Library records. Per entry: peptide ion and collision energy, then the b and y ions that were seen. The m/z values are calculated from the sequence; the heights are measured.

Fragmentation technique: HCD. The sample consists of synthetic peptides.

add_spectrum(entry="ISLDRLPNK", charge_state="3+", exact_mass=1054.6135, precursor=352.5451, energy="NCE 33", mass=[147.113,201.123,261.156,293.171,314.200,358.208,371.714,428.256,471.293,471.772,585.336,627.394,742.421,855.505], y=[84,40,25,7,11,50,4,23,10,42,97,21,100,10], label=["y1","b2","y2","b5++","y5++","y3","y6++","y7++","y4","y8++","b5","y5","y6","y7"])

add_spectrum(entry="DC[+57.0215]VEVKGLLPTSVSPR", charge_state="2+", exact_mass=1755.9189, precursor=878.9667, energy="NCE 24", mass=[175.119,272.172,276.065,359.204,375.133,458.272,504.176,545.304,577.848,603.244,627.382,646.352,691.904,731.339,741.438,743.405,788.361,821.453,856.489,901.445,969.573,1014.529,1026.594,1154.689,1253.758,1382.800,1398.730,1485.762], y=[5,4,19,13,19,2,68,3,17,42,16,3,9,3,13,84,11,44,40,22,12,31,100,52,17,7,5,3], label=["y1","y2","b2","y3","b3","y4","b4","y5","y11++","b5","y12++","y6","y13++","b6","y14++","y7","b7","y15++","y8","b8","y9","b9","y10","y11","y12","y13","b13","b14"])

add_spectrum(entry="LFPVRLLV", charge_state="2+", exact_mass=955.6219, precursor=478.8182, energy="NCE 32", mass=[118.086,261.160,348.742,422.276,500.355,599.424,696.477,843.545], y=[3,6,43,1,6,10,100,3], label=["y1","b2","y6++","y7++","y4","y5","y6","y7"])

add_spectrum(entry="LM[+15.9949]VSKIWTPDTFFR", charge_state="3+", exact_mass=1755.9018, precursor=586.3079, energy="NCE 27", mass=[175.119,261.127,322.187,360.195,391.695,437.746,442.219,447.227,469.256,488.270,570.303,575.322,655.848,685.330,688.406,699.364,748.898,782.383,822.416,874.486,883.431,975.533,1069.510,1182.594], y=[3,35,2,8,81,7,11,2,5,18,22,5,5,15,8,11,29,100,15,5,16,8,14,5], label=["y1","b2","y2","b3","y6++","b7++","y7++","b4","y3","b8++","y4","b5","y10++","y5","b6","y11++","y12++","y6","y13++","b7","y7","b8","y8","y9"])

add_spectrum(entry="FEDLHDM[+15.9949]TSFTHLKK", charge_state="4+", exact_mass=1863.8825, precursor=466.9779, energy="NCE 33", mass=[147.113,263.179,275.208,277.118,313.703,387.237,388.292,392.145,430.753,454.227,481.277,491.922,525.351,530.264,554.795,573.279,612.308,626.398,670.777,680.838,737.380,773.467,794.893,860.499,961.547], y=[100,35,74,60,30,23,81,28,42,47,23,35,95,49,12,19,28,98,5,60,14,79,9,58,16], label=["y1","y4++","y2","b2","y5++","y6++","y3","b3","y7++","y11+++","y8++","y12+++","y4","y13+++","y9++","y14+++","y10++","y5","b11++","y11++","y12++","y6","y13++","y7","y8"])

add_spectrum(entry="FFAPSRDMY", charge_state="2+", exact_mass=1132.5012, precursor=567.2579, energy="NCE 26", mass=[182.081,295.144,366.181,384.671,420.189,493.724,671.282,768.334,821.394,839.372,952.435,986.440], y=[7,77,21,28,21,1,5,100,3,89,4,8], label=["y1","b2","b3","y6++","y7++","y8++","y5","y6","b7","y7","b8","y8"])

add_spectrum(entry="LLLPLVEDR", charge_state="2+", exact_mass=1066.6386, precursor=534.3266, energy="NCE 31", mass=[175.119,227.175,290.146,340.259,364.701,419.188,421.243,518.257,631.341,728.394,841.478,954.562], y=[8,68,4,5,55,4,17,10,9,100,21,3], label=["y1","b2","y2","b3","y6++","y3","y7++","y4","y5","y6","y7","y8"])

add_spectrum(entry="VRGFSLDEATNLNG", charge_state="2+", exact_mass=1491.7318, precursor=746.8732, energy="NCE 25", mass=[190.082,303.166,417.209,460.267,488.248,538.772,589.294,595.794,652.336,660.383,709.357,775.410,904.452,975.489,1076.537,1190.580,1303.664], y=[43,16,12,11,14,21,12,39,100,19,28,17,22,38,31,57,39], label=["y2","y3","y4","b4","b9++","b10++","y6","b11++","b12++","b6","b13++","b7","b8","b9","b10","b11","b12"])

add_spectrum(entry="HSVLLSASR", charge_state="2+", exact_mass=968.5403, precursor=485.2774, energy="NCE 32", mass=[175.119,225.098,262.151,324.167,333.188,420.220,437.251,533.304,550.335,646.388,745.457,832.489], y=[12,68,2,15,3,18,8,28,3,51,68,100], label=["y1","b2","y2","b3","y3","y4","b4","y5","b5","y6","y7","y8"])